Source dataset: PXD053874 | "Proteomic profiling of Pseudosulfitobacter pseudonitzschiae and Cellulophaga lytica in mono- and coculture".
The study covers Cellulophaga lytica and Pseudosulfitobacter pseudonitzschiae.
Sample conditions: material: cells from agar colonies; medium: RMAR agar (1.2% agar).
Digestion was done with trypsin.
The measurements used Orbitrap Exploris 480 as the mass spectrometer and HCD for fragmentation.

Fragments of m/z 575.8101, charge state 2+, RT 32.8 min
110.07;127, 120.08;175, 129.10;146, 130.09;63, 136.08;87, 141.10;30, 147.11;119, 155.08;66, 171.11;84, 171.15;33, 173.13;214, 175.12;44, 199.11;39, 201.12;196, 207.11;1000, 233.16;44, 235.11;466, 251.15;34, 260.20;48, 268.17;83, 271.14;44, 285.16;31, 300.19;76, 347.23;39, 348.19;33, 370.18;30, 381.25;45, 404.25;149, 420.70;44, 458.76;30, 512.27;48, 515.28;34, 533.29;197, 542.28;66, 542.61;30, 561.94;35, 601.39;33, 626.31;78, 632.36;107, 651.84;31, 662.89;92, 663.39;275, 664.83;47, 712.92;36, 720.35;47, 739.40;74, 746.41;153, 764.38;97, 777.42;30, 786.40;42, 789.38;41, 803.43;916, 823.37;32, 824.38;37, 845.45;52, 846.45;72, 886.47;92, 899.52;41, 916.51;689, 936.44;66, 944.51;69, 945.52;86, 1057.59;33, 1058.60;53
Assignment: SFLGNVEGSLK (0.99)
Modifications: none
Theoretical neutral mass: 1149.6030 Da
Intensity explained: 66%
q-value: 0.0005
Taxon: Cellulophaga lytica
Specificity: one end was not made by the enzyme
Peak annotations:
ion	m/z
imm. F	120.08
y1-H2O	129.10
y1-NH3	130.09
y1	147.11
int. LG	171.11
int. SL-CO	173.13
int. SL	201.12
a2	207.11
b2	235.11
y2	260.20
int. GNV	271.14
y3	347.23
b3	348.19
y4	404.25
y9++	458.76
y5-H2O	515.28
y5	533.29
y6	632.36
y7	746.41
y8-NH3	786.40
y8	803.43
y9	916.51